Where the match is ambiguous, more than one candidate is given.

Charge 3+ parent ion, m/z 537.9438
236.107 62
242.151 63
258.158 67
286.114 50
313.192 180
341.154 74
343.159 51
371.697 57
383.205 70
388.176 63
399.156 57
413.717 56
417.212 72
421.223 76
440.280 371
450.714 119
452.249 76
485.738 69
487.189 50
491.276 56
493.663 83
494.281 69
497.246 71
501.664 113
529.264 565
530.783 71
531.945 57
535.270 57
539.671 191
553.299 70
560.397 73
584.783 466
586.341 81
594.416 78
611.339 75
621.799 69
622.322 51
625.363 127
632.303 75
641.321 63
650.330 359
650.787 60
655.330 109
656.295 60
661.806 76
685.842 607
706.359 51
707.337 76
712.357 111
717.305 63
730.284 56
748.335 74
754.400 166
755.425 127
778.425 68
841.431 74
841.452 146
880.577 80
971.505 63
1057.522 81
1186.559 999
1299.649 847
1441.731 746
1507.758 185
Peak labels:
y3 +HKR 440.280
y5 +NA 625.363
y6 +E 754.400
y7 +S 841.431
y7 2+ 421.223
y8 2+ +E 485.738
y9 +S 1057.522
y9 2+ 529.264
y10 +E 1186.559
y11 +I 1299.649
y11 2+ 650.330
y12 2+ +A 685.842
y13 +A 1441.731
b3 +GLA 242.151
b4 +A 313.192
y4-NH3 494.281
y10-H2O 2+ 584.783
y11-H2O 2+ 641.321
y13-H2O 2+ 712.357
p-H2O 3+ 531.945
Interpretation: GLAAIESESENAHKR
Posterior probability: 99%
Share of listed intensity explained: 64%; Bonds covered: 10 of 14; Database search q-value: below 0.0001; Measured neutral mass: 1610.810 Da; Order not fixed by the main ion series: G1-L2, N11-A12, H13-R15

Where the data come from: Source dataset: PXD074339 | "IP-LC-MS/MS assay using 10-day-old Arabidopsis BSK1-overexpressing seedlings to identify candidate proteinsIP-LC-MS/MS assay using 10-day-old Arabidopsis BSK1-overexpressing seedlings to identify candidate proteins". Sample from Arabidopsis thaliana. Digest: trypsin. Instrument: timsTOF Pro (fragmentation by CID).